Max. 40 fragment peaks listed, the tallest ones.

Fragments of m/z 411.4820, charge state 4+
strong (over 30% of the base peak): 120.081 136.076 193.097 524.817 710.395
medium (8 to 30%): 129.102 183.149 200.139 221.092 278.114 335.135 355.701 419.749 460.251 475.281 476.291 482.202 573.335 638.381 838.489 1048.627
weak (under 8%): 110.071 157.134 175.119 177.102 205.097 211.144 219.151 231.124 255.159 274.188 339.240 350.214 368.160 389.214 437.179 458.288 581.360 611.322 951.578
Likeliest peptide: FGYNIPLKHLADRV - confident
Chemical formula: C77H119N21O19
Monoisotopic mass: 1641.8991 Da
Precursor mass error: -0.1 ppm
Matched intensity: 86%
Bonds covered: 11 of 13
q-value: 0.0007
From protein: Proteasome subunit alpha type-3 (PSMA3, P25788)
Taxon: Homo sapiens
Residues whose order the peaks leave open: F1-G2, R13-V14
Identified fragments:
immonium H 110.071
immonium F 120.081
immonium Y 136.076
a2 177.102
IP-CO internal 183.149
GY-CO internal 193.097
b2 205.097
IP internal 211.144
GY internal 221.092
y2 274.188
YN internal 278.114
GYN internal 335.135
PLK internal 339.240
y9+++ 350.214
y6++ 355.701
b3 368.160
y3 389.214
y7++ 419.749
y4 460.251
y8++ 476.291
b4 482.202
y9++ 524.817
y5 573.335
y10++ 581.360
y11++ 638.381
y6 710.395
y7 838.489
y8 951.578
y9 1048.627

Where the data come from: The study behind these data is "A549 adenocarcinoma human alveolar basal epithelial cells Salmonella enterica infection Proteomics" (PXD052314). Species listed for the study: Escherichia coli and Homo sapiens. The study asks whether proteasome-derived peptides act as antimicrobial defense peptides and how proteasome composition changes during bacterial infection. A549 lung epithelial cells were infected with Salmonella enterica for 1 or 4 hours in triplicate and analysed by whole-cell shotgun proteomics, peptidomics of proteasome-derived peptides (MAPP) and proteasome pull-down proteomics. Data were acquired on peptides that had not been treated with a protease. Acquired on Orbitrap Exploris 480 with HCD.